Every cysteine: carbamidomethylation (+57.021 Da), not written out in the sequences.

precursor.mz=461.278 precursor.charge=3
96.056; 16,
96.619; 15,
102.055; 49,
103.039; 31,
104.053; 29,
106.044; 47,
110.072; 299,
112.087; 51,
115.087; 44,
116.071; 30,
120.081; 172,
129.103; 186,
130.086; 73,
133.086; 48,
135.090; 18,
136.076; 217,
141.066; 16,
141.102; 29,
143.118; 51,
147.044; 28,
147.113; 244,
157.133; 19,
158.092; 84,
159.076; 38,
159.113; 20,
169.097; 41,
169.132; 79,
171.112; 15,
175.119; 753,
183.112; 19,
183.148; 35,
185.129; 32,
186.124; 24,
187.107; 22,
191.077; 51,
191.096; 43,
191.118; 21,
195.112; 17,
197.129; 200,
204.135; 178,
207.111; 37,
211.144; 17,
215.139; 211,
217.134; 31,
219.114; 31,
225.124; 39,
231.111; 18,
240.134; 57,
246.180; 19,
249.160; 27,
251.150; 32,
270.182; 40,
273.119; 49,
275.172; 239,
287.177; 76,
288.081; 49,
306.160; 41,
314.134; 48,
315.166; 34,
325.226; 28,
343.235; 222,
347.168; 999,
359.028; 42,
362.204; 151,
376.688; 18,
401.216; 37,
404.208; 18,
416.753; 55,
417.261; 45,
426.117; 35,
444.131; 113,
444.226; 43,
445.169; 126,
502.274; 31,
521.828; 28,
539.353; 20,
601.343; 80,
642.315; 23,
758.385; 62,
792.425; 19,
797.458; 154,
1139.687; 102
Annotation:
* 102.055 = a_1
* 110.072 = H immonium
* 129.103 = y_1-H2O
* 130.086 = y_1-NH3
* 147.113 = y_1
* 215.139 = a_2
* 225.124 = b_2-H2O
* 246.180 = y_2
* 270.182 = y_5 2+
* 343.235 = y_3
* 416.753 = y_8 2+
* 502.274 = PPLHG internal
* 521.828 = y_10 2+
* 539.353 = y_5
* 601.343 = PPLHGV internal
* 1139.687 = y_11
Possible sequences:
#1 ELPPLHGVPVPVK (confidence 0.99)
Modifications: none
Formula: C66H108N16O16
Explained intensity: 24%
Backbone bonds with an ion: 7 of 12
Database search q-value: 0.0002
Stretches of unproven order: E1-L2, P4-L5, H6-V8, P9-V10

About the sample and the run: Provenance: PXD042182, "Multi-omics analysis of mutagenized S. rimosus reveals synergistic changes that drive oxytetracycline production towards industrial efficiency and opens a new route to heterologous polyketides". Species of origin: Streptomyces rimosus subsp. rimosus. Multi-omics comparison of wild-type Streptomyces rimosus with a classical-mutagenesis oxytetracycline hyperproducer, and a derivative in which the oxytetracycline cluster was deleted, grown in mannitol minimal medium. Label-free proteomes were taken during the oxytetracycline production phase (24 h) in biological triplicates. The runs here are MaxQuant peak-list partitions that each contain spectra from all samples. Proteolysis was carried out with trypsin. Instrument = Q Exactive HF. Note that fragments of known charge are reported as if singly charged.